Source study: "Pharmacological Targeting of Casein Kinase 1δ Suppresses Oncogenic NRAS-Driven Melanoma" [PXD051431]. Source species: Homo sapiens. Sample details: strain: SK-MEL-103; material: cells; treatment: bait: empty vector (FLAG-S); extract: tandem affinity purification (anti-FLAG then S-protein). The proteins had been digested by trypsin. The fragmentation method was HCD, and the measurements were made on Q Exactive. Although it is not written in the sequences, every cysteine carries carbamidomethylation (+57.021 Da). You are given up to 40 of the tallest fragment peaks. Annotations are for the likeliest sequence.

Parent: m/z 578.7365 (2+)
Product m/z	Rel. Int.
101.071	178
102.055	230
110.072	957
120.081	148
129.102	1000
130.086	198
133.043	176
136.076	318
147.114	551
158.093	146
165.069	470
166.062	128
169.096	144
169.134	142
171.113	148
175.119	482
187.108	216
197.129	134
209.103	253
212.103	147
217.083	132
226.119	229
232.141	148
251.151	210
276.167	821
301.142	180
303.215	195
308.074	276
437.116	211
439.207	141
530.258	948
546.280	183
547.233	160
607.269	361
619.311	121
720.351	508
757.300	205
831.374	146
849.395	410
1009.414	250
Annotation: 175.119 -> y1, 276.167 -> y2, 607.269 -> y5, 720.351 -> y6, 849.395 -> y7, 308.074 -> b2, 437.116 -> b3, 158.093 -> y1-NH3, 102.055 -> imm E, 133.043 -> imm C(cam)
Top candidate: M(+15.99)CELSEDTR
Posterior probability: 99%
Not ruled out: nothing close
Elemental formula: C43H73N13O20S2
Precursor mass error: +4.2 ppm
Intensity explained: 30%
Cleavages seen: 5 of 8
Protein match: Spermatogenesis-associated protein 6 (SPATA6, Q9NWH7)
Organism: Homo sapiens
Observed mass: 1155.458 Da
Order not fixed by the main ion series: M1-C2, S5-D7